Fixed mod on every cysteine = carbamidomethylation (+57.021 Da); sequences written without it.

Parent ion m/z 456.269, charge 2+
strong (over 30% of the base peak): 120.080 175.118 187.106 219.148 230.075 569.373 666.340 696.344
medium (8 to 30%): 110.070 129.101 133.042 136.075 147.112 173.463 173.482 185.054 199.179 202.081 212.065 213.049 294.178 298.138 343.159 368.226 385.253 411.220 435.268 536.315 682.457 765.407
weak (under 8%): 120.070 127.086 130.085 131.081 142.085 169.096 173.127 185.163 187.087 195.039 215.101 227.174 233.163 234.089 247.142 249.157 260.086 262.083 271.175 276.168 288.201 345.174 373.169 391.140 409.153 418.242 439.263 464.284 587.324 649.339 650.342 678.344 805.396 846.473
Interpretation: DNLIAPLR - 99%
Mods: none | Theoretical neutral mass: 910.5236 Da | Explained intensity: 27% | Backbone bonds with an ion: 5 of 7 | Protein match: ER membrane protein complex subunit 1 (H4Q32_015797, A0ABQ8LGF8) | Taxon: Labeo rohita | Observed mass: 910.523 Da
Ion assignments: b2+ (230.075) | y5+ (569.373) | y1+ (175.118) | y3+ (385.253) | y6+ (682.457) | y3-NH3+ (368.226) | b3+ (343.159) | b2-H2O+ (212.065) | a2+ (202.081) | b2-NH3+ (213.049) | y4-NH3+ (439.263) | y2+ (288.201) | y2-NH3+ (271.175)

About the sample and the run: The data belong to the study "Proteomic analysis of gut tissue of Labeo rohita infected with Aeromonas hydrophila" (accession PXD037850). The sample under study is from Labeo rohita. The sample: material: intestine tissue; treatment: vehicle (PBS injection); time: 48 hours post infection. Digestion of the proteins employed trypsin. Note that the data were acquired on Orbitrap Fusion with HCD fragmentation.